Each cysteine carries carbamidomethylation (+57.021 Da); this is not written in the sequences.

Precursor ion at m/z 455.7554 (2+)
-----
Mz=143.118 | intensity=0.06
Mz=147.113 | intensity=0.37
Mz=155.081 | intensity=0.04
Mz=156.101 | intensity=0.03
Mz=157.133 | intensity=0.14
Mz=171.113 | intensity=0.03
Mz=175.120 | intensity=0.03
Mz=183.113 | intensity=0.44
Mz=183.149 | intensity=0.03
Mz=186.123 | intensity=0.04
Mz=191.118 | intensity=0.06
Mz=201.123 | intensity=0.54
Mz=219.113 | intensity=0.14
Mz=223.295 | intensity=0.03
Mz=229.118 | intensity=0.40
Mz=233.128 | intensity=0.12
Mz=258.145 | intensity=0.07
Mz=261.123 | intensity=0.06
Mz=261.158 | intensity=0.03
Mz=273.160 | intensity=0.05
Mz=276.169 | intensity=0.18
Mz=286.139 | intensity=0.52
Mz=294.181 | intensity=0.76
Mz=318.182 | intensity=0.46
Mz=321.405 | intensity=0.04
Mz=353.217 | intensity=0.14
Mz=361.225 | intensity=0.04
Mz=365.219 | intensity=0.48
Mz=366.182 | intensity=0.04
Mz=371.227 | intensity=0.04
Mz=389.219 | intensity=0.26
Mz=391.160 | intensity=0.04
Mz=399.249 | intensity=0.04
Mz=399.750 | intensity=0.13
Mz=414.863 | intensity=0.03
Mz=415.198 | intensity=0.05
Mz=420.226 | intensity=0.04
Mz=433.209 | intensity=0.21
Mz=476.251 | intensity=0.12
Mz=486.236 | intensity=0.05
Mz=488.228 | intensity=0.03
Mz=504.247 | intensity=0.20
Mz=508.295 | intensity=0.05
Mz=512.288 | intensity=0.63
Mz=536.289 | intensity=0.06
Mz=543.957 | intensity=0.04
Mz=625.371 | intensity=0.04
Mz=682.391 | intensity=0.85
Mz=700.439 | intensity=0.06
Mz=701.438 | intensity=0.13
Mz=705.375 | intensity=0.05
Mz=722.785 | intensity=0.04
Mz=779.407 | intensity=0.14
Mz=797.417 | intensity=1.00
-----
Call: LN(+0.98)GLFAFK, confident
Molecular formula: C45H67N9O11 | Theoretical neutral mass: 909.4960 Da | Error: +0.3 ppm | Bond coverage: 7 of 7 | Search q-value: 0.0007 | From protein: Large ribosomal subunit protein uL3 (rplC, Q6MJ15) | Residues whose order the peaks leave open: none
Fragment assignments: 143.118 is int. GL-CO; 147.113 is y1; 171.113 is int. GL; 191.118 is int. FA-CO; 201.123 is a2; 219.113 is int. FA; 229.118 is b2; 258.145 is a3; 261.158 is int. LF; 276.169 is y2-H2O; 286.139 is b3; 294.181 is y2; 318.182 is int. GLF; 365.219 is y3; 366.182 is int. FAF; 389.219 is int. GLFA; 433.209 is int. N(+0.98)GLF; 512.288 is y4; 625.371 is y5; 682.391 is y6; 797.417 is y7

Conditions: The sample: organism: Bdellovibrio bacteriovorus; material: cells; extract: whole cell extract; method: Q Exactive, HCD, 120 min gradient. Proteins were subjected to digestion with trypsin. Precursor fragmentation: HCD.